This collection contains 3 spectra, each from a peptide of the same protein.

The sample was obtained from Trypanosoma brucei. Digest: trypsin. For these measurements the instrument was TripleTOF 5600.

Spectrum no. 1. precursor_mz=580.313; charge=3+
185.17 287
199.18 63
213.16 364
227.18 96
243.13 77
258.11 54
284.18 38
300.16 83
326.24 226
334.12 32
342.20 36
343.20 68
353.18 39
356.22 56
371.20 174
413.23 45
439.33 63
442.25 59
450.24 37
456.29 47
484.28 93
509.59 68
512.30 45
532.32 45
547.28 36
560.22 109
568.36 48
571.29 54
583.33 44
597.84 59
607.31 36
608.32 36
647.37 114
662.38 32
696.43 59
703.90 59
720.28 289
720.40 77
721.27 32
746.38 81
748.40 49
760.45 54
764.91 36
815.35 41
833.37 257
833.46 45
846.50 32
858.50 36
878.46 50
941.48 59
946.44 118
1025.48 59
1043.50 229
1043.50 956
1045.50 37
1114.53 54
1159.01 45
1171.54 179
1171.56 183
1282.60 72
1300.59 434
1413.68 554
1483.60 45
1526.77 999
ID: VIILEGAPLLC(+45.99)EASHK, probability 99%
Matched peaks:
185.17: a2
199.18: int II-CO
213.16: b2
227.18: int II
243.13: int LE
258.11: int EGA
284.18: y2
300.16: int LEG
326.24: b3
353.18: y3-H2O
356.22: int ILE
371.20: y3
413.23: int ILEG
439.33: b4
442.25: y4
509.59: y14+++
547.28: y15+++
568.36: b5
571.29: y5
696.43: b7
720.28: y6
815.35: y7-H2O
833.37: y7
946.44: y8
1025.48: y9-H2O
1043.50: y9
1114.53: y10
1171.56: y11
1282.60: y12-H2O
1300.59: y12
1413.68: y13
1526.77: y14

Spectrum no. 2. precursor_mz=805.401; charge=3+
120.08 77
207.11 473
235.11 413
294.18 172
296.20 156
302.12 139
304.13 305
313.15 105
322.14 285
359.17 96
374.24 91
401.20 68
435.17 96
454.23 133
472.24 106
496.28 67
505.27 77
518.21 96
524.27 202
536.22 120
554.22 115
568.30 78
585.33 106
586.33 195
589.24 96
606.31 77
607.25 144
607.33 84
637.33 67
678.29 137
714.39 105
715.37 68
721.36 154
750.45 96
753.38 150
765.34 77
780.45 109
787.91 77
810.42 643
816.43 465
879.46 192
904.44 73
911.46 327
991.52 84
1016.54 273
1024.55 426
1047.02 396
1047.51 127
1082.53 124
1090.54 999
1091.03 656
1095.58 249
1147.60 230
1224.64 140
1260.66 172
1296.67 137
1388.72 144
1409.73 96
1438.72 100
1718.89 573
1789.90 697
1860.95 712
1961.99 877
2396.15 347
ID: SFSMTAASGSVQLMHEIITEFK, probability 99%
Matched peaks:
120.08: imm(F)
207.11: a2
235.11: b2
294.18: y2
304.13: b3-H2O
322.14: b3
435.17: b4-H2O
524.27: y4
536.22: b5-H2O
554.22: b5
607.25: b6-H2O
678.29: b7-H2O
750.45: y6
765.34: b8-H2O
787.91: y13++
816.43: y14++
1016.54: y8
1047.02: y19++
1047.51: y19++ 13C
1090.54: y20++
1091.03: y20++ 13C
1147.60: y9
1260.66: y10
1388.72: y11
1718.89: y15
1789.90: y16
1860.95: y17
1961.99: y18

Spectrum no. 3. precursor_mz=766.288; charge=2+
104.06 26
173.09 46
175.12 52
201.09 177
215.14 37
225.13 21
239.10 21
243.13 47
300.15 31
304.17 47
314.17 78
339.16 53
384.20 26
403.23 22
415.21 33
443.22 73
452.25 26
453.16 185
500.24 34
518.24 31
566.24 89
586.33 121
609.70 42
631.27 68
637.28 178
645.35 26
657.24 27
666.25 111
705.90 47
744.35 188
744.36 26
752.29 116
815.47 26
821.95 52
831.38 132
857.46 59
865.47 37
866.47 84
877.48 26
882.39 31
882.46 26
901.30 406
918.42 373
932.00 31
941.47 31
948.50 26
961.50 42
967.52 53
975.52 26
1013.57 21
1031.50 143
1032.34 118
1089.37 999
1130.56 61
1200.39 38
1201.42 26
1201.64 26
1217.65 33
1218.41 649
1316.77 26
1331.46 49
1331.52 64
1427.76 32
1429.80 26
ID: AEIEGMC(+45.99)DALC(+45.99)ER, probability 99%
Matched peaks:
173.09: a2
175.12: y1
201.09: b2
215.14: int EI-CO
225.13: int EI-H2O
243.13: int EI
304.17: y2
314.17: b3
415.21: a4
443.22: b4
453.16: y3
500.24: b5
566.24: y4
609.70: y10++
631.27: b6
637.28: y5
657.24: y11-H2O++
666.25: y11++
752.29: y6
901.30: y7
1032.34: y8
1089.37: y9
1200.39: y10-H2O
1218.41: y10
1331.52: y11

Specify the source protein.
Translation initiation factor eIF2B subunit beta (Tb08.29H22.770, Q57VZ6).

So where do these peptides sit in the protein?
SFSMTAASGSVQLMHEIITEFK (42-63), AEIEGMCDALCER (248-260), VIILEGAPLLCEASHK (296-311).

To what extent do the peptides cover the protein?
The coverage comes to 51 of 475 residues, or 11%.